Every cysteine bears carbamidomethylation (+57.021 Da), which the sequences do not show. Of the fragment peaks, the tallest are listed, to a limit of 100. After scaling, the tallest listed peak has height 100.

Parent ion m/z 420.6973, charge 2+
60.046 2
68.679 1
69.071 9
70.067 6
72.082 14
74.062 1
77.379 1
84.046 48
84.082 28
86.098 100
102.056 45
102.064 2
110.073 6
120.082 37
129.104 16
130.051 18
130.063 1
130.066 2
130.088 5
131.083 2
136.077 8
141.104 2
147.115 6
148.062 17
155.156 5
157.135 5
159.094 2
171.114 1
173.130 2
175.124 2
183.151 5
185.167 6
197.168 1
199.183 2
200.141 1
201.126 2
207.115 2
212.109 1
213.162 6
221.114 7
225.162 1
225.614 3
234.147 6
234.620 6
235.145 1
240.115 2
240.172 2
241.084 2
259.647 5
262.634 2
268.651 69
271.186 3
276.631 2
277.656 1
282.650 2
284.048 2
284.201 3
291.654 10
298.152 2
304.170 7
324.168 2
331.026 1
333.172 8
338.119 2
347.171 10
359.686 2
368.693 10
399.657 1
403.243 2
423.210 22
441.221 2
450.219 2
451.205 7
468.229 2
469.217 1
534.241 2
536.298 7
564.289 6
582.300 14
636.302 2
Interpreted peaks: -
Proposed sequence: unassigned
Precursor neutral mass: 839.380 Da

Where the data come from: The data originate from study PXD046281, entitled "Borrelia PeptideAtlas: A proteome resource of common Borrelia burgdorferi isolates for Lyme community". Origin (species): Borreliella burgdorferi. Sample details: strain: B31; time: stationary phase; method: Q Exactive.